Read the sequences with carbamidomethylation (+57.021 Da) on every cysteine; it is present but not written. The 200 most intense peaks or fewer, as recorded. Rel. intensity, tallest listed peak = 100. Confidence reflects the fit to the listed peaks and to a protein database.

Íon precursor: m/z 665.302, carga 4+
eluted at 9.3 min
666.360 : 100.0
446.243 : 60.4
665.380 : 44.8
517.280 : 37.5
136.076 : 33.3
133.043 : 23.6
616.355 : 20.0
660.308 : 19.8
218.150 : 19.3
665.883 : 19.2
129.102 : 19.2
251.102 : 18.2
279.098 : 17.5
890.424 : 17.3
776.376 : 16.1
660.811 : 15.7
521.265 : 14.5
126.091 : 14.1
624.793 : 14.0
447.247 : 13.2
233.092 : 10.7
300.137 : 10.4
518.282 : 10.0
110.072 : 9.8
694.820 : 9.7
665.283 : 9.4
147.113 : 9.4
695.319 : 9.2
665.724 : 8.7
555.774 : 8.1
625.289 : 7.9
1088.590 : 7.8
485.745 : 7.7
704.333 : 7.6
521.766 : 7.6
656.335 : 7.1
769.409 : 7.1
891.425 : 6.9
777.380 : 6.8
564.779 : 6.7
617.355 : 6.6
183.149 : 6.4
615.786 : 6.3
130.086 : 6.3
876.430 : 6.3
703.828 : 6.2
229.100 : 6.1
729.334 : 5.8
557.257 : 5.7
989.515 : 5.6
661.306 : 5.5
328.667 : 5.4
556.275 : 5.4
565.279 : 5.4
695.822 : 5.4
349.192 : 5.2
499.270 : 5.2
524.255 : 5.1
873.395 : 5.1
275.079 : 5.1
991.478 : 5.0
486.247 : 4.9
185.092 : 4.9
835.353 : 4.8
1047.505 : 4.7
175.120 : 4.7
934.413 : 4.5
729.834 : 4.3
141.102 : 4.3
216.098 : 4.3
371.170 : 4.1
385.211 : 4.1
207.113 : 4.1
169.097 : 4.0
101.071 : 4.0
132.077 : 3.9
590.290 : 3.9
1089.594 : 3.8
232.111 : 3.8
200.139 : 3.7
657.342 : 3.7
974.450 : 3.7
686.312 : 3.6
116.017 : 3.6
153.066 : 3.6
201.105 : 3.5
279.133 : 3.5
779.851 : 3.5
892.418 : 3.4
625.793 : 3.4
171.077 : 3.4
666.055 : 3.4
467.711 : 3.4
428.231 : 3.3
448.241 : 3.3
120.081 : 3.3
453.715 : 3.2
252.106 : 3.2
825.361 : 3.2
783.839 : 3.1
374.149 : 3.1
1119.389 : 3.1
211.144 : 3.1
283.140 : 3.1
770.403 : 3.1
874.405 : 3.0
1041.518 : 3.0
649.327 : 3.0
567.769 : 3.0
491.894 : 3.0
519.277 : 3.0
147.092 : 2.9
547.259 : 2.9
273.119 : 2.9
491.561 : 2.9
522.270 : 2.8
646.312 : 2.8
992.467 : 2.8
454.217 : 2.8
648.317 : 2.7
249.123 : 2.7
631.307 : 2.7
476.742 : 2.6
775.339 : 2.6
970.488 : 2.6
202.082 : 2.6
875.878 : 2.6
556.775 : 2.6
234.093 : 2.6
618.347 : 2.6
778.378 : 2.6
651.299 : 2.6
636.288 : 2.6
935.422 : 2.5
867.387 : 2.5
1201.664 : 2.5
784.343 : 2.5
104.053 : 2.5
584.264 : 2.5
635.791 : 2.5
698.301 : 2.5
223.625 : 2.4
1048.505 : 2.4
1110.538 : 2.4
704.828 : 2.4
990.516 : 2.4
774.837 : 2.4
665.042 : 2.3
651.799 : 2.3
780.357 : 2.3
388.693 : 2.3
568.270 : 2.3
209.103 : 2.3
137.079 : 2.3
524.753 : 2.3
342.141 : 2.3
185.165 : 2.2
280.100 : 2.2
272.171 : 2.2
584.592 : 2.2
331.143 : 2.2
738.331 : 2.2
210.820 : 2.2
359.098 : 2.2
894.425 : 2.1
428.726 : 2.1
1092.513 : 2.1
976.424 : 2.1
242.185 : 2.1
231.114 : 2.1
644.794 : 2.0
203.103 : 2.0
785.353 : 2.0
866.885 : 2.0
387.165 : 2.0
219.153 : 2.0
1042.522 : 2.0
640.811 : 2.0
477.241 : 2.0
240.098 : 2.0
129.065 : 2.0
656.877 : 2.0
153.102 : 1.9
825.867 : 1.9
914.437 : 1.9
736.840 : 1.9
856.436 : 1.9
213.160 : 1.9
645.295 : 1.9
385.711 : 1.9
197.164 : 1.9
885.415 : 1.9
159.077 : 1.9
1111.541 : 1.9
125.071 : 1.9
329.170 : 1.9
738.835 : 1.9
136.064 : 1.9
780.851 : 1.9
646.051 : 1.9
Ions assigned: y1 147.11; y2 218.15; y3 349.19; y4 446.24; y4^2+ 223.63; y5 517.28; y6 616.36; y7 776.38; y7^2+ 388.69; y8 890.42; y9 991.48; y10 1092.51; b2 279.10; b6 698.30; b7 835.35; b8 934.41; b8^2+ 467.71; b9 1047.51; b9^2+ 524.26; b10^2+ 567.77; b11^2+ 624.79; b12^2+ 660.31; b13^2+ 703.83; b14^2+ 783.84; b20^3+ 738.33; y1-H2O 129.10; y1-NH3 130.09; y2-H2O 200.14; y4-H2O 428.23; y8-NH3 873.40; y9-NH3 974.45; b11-H2O^2+ 615.79; b12-H2O^2+ 651.30; b13-H2O^2+ 694.82; b14-H2O^2+ 774.84; b14-NH3^2+ 775.34; b15-H2O^2+ 825.36; b16-H2O^2+ 875.88; a2 251.10; internal PA-CO 141.10; internal AS 159.08; internal PA 169.10; internal TT-H2O 185.09; internal VI-CO 185.17; internal PM-CO 201.11; internal SN 202.08; internal TT 203.10; internal VI 213.16; internal TN 216.10; internal PM 229.10; internal SNA 273.12; internal NC 275.08; internal PAN 283.14; internal APM 300.14; internal CVA 331.14; internal NCV 374.15; internal PANHH 557.26; immonium M 104.05; immonium H 110.07; immonium C(cam) 133.04; immonium Y 136.08; immonium Y iso1 137.08; y2 iso1 219.15; a2 iso1 252.11; b2 iso1 280.10; y4 iso1 447.25; y5 iso1 518.28; b9^2+ iso1 524.75; b10^2+ iso1 568.27; y6 iso1 617.36; b11^2+ iso1 625.29; b11^2+ iso2 625.79; b12-H2O^2+ iso1 651.80; b12^2+ iso1 660.81; b13-H2O^2+ iso1 695.32; b13-H2O^2+ iso2 695.82; b13^2+ iso1 704.33; b13^2+ iso2 704.83; y7 iso1 777.38; y7 iso2 778.38; b14^2+ iso1 784.34; b15-H2O^2+ iso1 825.87; y8-NH3 iso1 874.41; y8 iso1 891.43; b8 iso1 935.42; b9 iso1 1048.51
Possible identities:
  YDPANHHVISNASCTTNCVAPMAK 99%
PTMs: only the fixed ones
Chemical formula: C110H172N34O37S3
Theoretical neutral mass: 2657.1785 Da
Explained intensity: 53%
Bonds covered: 19 of 23
Protein match: Glyceraldehyde-3-phosphate dehydrogenase (gap, Q9Z518)
Position in protein: 140-163

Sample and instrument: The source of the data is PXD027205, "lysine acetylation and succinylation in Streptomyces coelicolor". The biological material was derived from Streptomyces coelicolor. The enzyme used for digestion was trypsin. Fragment spectra were generated by HCD and measured on Q Exactive HF-X.